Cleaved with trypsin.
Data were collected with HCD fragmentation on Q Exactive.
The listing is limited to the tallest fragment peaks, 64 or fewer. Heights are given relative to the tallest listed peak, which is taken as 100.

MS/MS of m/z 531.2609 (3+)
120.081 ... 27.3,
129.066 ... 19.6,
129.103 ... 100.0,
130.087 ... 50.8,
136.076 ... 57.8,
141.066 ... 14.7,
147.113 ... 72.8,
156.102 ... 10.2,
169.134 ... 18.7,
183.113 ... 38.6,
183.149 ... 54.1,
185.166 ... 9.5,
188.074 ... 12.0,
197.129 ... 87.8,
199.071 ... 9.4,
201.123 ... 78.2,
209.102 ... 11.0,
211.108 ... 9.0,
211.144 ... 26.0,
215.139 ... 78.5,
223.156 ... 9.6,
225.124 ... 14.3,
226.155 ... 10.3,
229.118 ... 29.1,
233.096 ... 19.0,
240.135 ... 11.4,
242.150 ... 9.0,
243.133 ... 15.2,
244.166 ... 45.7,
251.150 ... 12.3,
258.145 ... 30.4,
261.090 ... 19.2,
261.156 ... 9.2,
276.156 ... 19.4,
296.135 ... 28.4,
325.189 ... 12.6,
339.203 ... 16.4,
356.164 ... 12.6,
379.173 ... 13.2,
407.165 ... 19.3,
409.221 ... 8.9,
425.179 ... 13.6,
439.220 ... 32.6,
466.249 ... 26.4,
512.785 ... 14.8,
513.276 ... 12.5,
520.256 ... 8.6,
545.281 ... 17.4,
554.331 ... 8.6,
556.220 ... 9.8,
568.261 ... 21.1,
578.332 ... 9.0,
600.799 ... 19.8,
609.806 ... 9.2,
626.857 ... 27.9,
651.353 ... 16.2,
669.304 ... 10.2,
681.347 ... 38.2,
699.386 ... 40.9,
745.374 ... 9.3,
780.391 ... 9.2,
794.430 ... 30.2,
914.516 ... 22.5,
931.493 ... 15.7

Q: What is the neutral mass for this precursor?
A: 1590.761 Da, calculated as (m/z − 1.00728) × 3.

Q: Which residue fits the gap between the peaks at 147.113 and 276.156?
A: It works out to 129.043, which fits glutamate (E) (residue mass 129.043).

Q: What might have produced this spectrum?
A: ELMESAHIIEYEK
Probability: 99%

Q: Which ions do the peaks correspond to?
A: y1-H2O+ = 129.103, y1-NH3+ = 130.087, immonium Y = 136.076, y1+ = 147.113, y3-H2O++ = 211.108, a2+ = 215.139, b2-H2O+ = 225.124, b2+ = 243.133, y2-H2O+ = 258.145, y2+ = 276.156, int. SAH = 296.135, b3-H2O+ = 356.164, int. SAHI = 409.221, int. ESAH = 425.179, y3+ = 439.220, y7++ = 466.249, y9++ = 545.281, y4+ = 568.261, y10-H2O++ = 600.799, y10++ = 609.806, y5+ = 681.347, y6+ = 794.430, y7+ = 931.493

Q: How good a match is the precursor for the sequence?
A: The theoretical value, m/z 531.2606, yields a relative error of +0.6 ppm.

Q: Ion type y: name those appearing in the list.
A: y1, y2, y3, y4, y5, y6, y7, y9 and y10.

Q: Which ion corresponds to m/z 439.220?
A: The peak at m/z 439.220 comes from y3+, that is, the last 3 residues (YEK), charge 1+.

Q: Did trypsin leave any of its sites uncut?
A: No.